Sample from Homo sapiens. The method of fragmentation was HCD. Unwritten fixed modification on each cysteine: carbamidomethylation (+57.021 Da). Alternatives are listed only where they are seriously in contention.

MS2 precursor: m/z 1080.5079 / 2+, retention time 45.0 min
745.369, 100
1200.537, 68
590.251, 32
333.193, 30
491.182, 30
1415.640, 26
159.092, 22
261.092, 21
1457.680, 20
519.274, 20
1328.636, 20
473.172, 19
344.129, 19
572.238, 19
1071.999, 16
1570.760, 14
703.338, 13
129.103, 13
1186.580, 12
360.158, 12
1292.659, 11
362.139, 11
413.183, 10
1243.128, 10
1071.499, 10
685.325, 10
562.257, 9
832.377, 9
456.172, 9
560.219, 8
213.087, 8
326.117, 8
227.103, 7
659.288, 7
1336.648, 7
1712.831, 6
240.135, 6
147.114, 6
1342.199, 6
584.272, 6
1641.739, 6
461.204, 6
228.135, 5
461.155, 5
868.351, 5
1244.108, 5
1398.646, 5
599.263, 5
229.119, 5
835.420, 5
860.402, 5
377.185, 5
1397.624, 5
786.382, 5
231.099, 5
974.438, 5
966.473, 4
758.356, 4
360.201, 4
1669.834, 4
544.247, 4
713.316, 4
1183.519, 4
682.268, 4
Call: ETMEVIEKPENDPEWWK
How sure: confident
Mods: none | Explained intensity: 83% | Taxon: Homo sapiens | Precursor neutral mass: 2159.001 Da | Order taken from the database: E1-T2, P9-E10, P13-E14
Interpreted peaks: [(129.10, "y1-H2O"), (147.11, "y1"), (159.09, "immonium W"), (213.09, "b2-H2O"), (227.10, "internal PE"), (229.12, "internal EV"), (231.10, "b2"), (261.09, "internal ME"), (333.19, "y2"), (344.13, "b3-H2O"), (360.16, "internal MEV"), (362.14, "b3"), (413.18, "internal PEW"), (456.17, "internal PEND"), (473.17, "b4-H2O"), (491.18, "b4"), (519.27, "y3"), (562.26, "a5"), (572.24, "b5-H2O"), (590.25, "b5"), (599.26, "internal PEWW"), (682.27, "internal PENDPE"), (685.33, "b6-H2O"), (703.34, "b6"), (745.37, "y5"), (832.38, "b7"), (835.42, "y13^2"), (860.40, "y6"), (974.44, "y7"), (1071.50, "prec-H2O^2"), (1072.00, "prec-NH3^2"), (1183.52, "y9-NH3"), (1186.58, "b10"), (1200.54, "y9"), (1328.64, "y10"), (1397.62, "b12-H2O"), (1415.64, "b12"), (1457.68, "y11"), (1570.76, "y12"), (1641.74, "b14"), (1669.83, "y13")]